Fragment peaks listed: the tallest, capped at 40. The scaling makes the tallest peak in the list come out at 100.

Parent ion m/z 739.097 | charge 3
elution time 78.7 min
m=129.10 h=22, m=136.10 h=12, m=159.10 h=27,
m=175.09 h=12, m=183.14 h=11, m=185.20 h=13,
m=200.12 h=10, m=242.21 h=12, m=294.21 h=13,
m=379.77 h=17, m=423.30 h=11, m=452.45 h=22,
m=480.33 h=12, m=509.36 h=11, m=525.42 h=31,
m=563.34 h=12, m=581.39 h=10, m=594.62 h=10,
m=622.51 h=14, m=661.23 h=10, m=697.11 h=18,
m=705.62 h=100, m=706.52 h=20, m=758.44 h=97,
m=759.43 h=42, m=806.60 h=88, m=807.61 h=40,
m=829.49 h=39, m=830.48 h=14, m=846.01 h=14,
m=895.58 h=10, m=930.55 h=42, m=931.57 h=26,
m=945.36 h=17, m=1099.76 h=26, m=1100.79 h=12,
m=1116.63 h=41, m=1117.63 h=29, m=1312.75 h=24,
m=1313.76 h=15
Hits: {"ALLKVPLAPPVWTAPTFTHR": "secure"}
Mods: none
Molecular formula: C107H167N27O24
Calculated mass: 2214.2677 Da
Matched intensity: 80%
Backbone bonds with an ion: 11 of 19
Stretches of unproven order: A1-L2, L3-K4, L7-A8, P10-V11, P15-H19
Explained peaks:
mz,ion
159.10,Imm-W
175.09,y1
185.20,b2
294.21,y2-H2O
379.77,y6++
452.45,b9++
525.42,b5
622.51,b6
705.62,y12++
758.44,y6
759.43,y6 M+1
806.60,b8
807.61,b8 M+1
829.49,y7
830.48,y7 M+1
846.01,y15++
895.58,y16++
930.55,y8
931.57,y8 M+1
1099.76,b11
1100.79,b11 M+1
1116.63,y9
1117.63,y9 M+1
1312.75,y11
1313.76,y11 M+1

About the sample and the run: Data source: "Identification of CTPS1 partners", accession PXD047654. The sample was prepared from Homo sapiens. The study asks which proteins associate with the CTP synthetase CTPS1. GFP-tagged CTPS1 or GFP alone was stably expressed in CTPS1-knockout HEK293T cells and pulled down with anti-GFP beads for interactor identification by LC-MS/MS, with four independent samples per bait. Experimental condition: strain: HEK293T; material: cells; extract: GFP-Trap immunoprecipitate, on-bead tryptic digest. The protein sample was treated with trypsin for digestion. Precursors were fragmented using HCD; instrument: Orbitrap Fusion. Fragment masses are of low resolution, good to about 0.5 m/z.